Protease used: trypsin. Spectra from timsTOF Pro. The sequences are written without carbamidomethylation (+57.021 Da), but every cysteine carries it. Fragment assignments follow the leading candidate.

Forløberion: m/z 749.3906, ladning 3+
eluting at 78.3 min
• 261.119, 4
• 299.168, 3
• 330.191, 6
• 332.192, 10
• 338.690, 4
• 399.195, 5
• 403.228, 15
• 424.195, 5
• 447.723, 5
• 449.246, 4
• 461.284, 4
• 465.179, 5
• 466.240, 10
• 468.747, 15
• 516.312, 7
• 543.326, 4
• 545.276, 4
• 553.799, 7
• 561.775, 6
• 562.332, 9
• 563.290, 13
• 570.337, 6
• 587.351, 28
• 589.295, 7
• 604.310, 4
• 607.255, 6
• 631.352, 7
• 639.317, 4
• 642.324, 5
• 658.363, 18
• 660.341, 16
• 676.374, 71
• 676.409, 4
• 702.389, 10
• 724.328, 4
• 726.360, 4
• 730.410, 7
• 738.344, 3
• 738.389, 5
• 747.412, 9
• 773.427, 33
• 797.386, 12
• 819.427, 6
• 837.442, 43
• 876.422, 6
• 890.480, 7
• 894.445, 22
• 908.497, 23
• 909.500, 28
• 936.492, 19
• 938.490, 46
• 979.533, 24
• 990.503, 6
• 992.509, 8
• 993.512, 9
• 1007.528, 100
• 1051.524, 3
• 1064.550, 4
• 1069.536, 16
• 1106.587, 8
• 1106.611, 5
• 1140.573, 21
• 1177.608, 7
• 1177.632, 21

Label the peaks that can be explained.
332.192 y3; 403.228 y4; 516.312 y5; 587.351 y6; 837.442 y8; 938.490 y9; 1069.536 y10; 1140.573 y11; 461.284 b4; 562.332 b5; 676.374 b6; 338.690 b6²⁺; 773.427 b7; 936.492 b8; 468.747 b8²⁺; 1007.528 b9; 553.799 b10²⁺; 1177.632 b11; 819.427 y8-H2O; 1051.524 y10-H2O; 561.775 y11-H2O²⁺; 330.191 b3-H2O; 658.363 b6-H2O; 990.503 b9-NH3; 908.497 a8; 979.533 a9; 299.168 internal-LAN; 449.246 internal-PHLT; 466.240 internal-HLTN; 563.290 internal-PHLTN; 660.341 internal-PHLTNP

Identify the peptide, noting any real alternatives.
1. LPHLTNPYAVAMTSYALANAK	almost certain